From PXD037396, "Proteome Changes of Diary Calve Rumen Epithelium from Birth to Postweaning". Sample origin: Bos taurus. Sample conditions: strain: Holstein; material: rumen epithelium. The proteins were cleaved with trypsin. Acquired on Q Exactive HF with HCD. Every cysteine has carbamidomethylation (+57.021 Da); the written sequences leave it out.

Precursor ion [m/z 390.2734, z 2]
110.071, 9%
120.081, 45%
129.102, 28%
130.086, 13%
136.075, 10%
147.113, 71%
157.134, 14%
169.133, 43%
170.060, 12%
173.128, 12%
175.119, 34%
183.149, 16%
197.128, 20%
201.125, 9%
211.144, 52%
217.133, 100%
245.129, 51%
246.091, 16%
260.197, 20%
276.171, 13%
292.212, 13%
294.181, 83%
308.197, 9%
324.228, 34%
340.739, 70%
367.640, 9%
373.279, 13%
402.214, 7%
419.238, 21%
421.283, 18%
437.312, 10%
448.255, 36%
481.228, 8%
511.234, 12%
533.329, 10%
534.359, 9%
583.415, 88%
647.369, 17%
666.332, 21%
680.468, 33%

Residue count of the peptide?
Length: 7 residues.

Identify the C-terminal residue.
It is lysine (K).

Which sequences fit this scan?
VPPLILK (very strong, 99%)

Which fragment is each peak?
y1+ +K 147.11 | y2+ +L 260.20 | y3+ +I 373.28 | y5+ +PL 583.42 | y5++ 292.21 | y6+ +P 680.47 | y6++ 340.74 | b2+ +VP 197.13 | b3+ +P 294.18 | y1-H2O+ 129.10 | y1-NH3+ 130.09 | b3-H2O+ 276.17 | a2+ 169.13 | internal PL-CO 183.15 | internal PL 211.14 | internal PPL 308.20 | internal PLI 324.23 | internal PPLI 421.28 | internal PLIL 437.31